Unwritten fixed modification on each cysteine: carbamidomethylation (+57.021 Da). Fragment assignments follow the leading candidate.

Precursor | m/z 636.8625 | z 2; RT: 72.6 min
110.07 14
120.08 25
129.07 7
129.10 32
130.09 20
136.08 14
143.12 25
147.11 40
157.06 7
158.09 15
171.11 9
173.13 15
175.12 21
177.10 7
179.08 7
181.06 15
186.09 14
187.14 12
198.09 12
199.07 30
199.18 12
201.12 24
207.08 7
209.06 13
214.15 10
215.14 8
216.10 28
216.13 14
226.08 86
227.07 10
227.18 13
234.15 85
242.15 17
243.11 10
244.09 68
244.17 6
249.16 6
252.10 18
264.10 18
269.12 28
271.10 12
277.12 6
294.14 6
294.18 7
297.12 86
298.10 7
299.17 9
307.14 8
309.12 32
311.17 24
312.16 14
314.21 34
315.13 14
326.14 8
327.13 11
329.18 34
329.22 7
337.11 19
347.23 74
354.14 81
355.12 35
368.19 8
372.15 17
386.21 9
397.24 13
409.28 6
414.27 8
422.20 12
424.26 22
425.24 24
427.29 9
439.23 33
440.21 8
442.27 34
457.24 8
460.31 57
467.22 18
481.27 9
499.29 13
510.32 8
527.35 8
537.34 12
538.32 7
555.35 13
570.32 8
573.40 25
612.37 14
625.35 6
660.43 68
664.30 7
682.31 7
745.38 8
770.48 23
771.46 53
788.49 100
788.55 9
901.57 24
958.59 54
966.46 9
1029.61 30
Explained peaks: 147.11 y1 +K, 234.15 y2 +S, 347.23 y3 +L, 460.31 y4 +L, 573.40 y5 +L, 660.43 y6 +S, 788.49 y7 +Q, 901.57 y8 +I, 958.59 y9 +G, 244.09 b2 +EN, 315.13 b3 +A, 372.15 b4 +G, 129.10 y1-H2O, 130.09 y1-NH3, 216.13 y2-H2O, 329.22 y3-H2O, 770.48 y7-H2O, 771.46 y7-NH3, 226.08 b2-H2O, 227.07 b2-NH3, 297.12 b3-H2O, 298.10 b3-NH3, 354.14 b4-H2O, 355.12 b4-NH3, 467.22 b5-H2O, 216.10 a2, 129.07 int AG, 143.12 int GI-CO, 158.09 int NA-CO, 171.11 int GI, 173.13 int SL-CO, 186.09 int NA, 199.18 int LL-CO, 201.12 int SL, 214.15 int IQ-CO, 227.18 int LL, 242.15 int IQ, 243.11 int NAG, 299.17 int GIQ, 311.17 int IQS-H2O, 314.21 int SLL, 329.18 int IQS, 386.21 int GIQS, 427.29 int SLLL, 442.27 int IQSL
Best candidate: ENAGIQSLLLSK, very strong, 99%
Mods: none
Monoisotopic mass: 1271.7085 Da
Share of listed intensity explained: 67%
Backbone bonds with an ion: 10 of 11
Protein: Ankycorbin (RAI14, Q9P0K7)
Position in protein: 229-240
Neutral mass: 1271.710 Da
Stretches of unproven order: E1-N2

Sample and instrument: The biological source of the sample is Homo sapiens. Conditions of this sample: clinical group: histologically normal; time: fetal; material: placenta; extract: basic reversed-phase peptide fractionation; method: basic reversed-phase fractionation, LTQ Orbitrap Elite; fraction: 17. Fragmented using HCD.